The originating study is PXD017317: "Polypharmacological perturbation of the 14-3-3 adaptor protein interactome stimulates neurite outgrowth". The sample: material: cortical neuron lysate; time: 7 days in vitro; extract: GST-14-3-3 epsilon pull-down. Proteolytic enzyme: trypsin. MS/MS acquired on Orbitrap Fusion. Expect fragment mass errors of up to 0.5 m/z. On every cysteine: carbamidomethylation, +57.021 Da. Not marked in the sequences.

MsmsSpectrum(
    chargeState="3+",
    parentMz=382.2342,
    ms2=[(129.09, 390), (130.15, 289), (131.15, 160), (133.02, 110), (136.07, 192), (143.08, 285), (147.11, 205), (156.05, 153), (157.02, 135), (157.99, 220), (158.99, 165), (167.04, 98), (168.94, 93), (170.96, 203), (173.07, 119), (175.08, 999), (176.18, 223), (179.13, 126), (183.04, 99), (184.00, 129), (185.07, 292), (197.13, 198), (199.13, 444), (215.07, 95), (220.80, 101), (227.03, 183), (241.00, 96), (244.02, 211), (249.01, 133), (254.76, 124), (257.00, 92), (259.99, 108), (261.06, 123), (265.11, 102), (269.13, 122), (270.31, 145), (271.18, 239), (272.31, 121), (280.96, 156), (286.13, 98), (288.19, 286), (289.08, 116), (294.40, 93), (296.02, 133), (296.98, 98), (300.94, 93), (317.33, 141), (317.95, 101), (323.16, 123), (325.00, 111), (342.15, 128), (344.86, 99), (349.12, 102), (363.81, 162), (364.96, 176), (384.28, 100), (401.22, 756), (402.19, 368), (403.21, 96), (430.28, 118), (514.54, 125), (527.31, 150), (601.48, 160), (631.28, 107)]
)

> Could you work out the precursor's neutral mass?
It comes to 1143.681 Da, via (m/z − 1.00728) × 3.

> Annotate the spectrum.
mz,ion
175.08,y1 +R
288.19,y2 +L
401.22,y3 +L
601.48,y5 +SI
259.99,b2 +KM
430.28,b4 +GI
631.28,b6 +NS

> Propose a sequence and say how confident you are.
KMGINSILLR, confident, 99%